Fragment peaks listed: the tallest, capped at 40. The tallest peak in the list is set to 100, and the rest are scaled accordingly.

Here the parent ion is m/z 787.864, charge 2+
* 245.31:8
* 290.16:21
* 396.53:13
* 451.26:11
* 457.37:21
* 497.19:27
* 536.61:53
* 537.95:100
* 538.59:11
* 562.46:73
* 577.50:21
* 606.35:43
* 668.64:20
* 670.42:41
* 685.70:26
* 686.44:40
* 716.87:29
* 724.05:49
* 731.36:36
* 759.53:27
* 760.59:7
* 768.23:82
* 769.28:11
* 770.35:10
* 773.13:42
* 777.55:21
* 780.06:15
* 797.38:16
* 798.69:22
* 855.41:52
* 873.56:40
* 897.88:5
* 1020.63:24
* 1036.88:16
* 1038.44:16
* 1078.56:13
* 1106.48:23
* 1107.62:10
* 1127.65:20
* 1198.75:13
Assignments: 451.26 is y3 | 538.59 is y4 | 685.70 is y5 | 798.69 is y6 | 897.88 is y7 | 1127.65 is y9 | 1198.75 is y10 | 777.55 is b7 | 668.64 is y5-NH3 | 245.31 is b2-H2O | 759.53 is b7-H2O | 873.56 is b8-NH3 | 1020.63 is b9-NH3
Shortlist:
  DFNADDVIFSFER | almost certain
Modifications: none; Molecular formula: C71H99N17O24; Theoretical neutral mass: 1573.7049 Da; Cleavages seen: 7 of 12; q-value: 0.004; Order taken from the database: D1-N3, F11-R13

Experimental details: Digestion enzyme: trypsin. Instrument: LTQ Orbitrap (fragmentation by CID). The fragment scans are low resolution (about ±0.5 m/z).